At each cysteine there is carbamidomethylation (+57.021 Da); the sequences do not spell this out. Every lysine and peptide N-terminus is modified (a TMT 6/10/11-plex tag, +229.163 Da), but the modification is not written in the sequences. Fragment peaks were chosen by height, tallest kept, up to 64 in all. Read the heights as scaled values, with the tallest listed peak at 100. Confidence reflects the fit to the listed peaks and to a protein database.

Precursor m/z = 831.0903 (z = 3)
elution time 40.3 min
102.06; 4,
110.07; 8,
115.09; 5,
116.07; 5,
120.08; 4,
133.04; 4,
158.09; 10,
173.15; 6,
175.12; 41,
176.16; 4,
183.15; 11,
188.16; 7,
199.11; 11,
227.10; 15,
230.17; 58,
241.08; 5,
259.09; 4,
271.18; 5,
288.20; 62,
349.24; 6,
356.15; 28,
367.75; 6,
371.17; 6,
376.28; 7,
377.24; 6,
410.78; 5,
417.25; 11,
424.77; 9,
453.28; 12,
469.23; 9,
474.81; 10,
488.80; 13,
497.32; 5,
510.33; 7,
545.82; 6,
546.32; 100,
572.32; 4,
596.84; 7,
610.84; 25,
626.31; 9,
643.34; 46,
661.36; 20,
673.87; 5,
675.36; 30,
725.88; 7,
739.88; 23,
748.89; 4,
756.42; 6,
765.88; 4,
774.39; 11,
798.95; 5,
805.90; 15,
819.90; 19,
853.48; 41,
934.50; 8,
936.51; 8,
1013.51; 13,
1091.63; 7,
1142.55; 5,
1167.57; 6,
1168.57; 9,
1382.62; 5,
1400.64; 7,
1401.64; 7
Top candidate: FKNGADEEECPLPEEIR
Probability: 99%
Other candidates: none found
Monoisotopic mass: 2490.2466 Da; Error: +1.0 ppm; Explained intensity: 77%; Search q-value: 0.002; Taxon: Mus musculus; Precursor neutral mass: 2490.249 Da; Specificity: one end was not made by the enzyme
Identified fragments:
102.06; 4 "immonium E",
110.07; 8 "none",
115.09; 5 "none",
116.07; 5 "none",
120.08; 4 "immonium F",
133.04; 4 "immonium C(cam)",
158.09; 10 "y1-NH3",
173.15; 6 "none",
175.12; 41 "y1",
176.16; 4 "none",
183.15; 11 "none",
188.16; 7 "none",
199.11; 11 "PE-CO internal",
227.10; 15 "PE internal",
230.17; 58 "whole tag",
241.08; 5 "EE-H2O internal",
259.09; 4 "EE internal",
271.18; 5 "y2-NH3",
288.20; 62 "y2",
349.24; 6 "a1",
356.15; 28 "PEE internal",
367.75; 6 "b2++",
371.17; 6 "CPL internal",
376.28; 7 "none",
377.24; 6 "b1",
410.78; 5 "none",
417.25; 11 "y3",
424.77; 9 "b3++",
453.28; 12 "b4++",
469.23; 9 "LPEE internal",
474.81; 10 "none",
488.80; 13 "b5++",
497.32; 5 "none",
510.33; 7 "none",
545.82; 6 "none",
546.32; 100 "b6++",
572.32; 4 "none",
596.84; 7 "none",
610.84; 25 "b7++",
626.31; 9 "y5-NH3",
643.34; 46 "y5",
661.36; 20 "none",
673.87; 5 "none",
675.36; 30 "b8++",
725.88; 7 "none",
739.88; 23 "b9++",
748.89; 4 "none",
756.42; 6 "y6",
765.88; 4 "none",
774.39; 11 "none",
798.95; 5 "none",
805.90; 15 "none",
819.90; 19 "b10++",
853.48; 41 "y7",
934.50; 8 "none",
936.51; 8 "none",
1013.51; 13 "y8",
1091.63; 7 "b6",
1142.55; 5 "y9",
1167.57; 6 "none",
1168.57; 9 "none",
1382.62; 5 "y11-H2O",
1400.64; 7 "y11",
1401.64; 7 "y11 isotope"

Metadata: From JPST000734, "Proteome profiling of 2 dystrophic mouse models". The sample analysed here came from Mus musculus. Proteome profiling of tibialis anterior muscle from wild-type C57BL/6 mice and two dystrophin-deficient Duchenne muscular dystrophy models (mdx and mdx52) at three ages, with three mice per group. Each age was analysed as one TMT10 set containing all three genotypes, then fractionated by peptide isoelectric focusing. Conditions of this sample: strain: C57BL/6 background; material: tibialis anterior muscle; health: mixed: healthy and Duchenne muscular dystrophy models; multiplexed genotypes: wild type, mdx, mdx52 (3 mice each); fraction: IEF fraction 29. Digestion enzyme: trypsin. The instrument was Q Exactive, and the fragmentation method was HCD.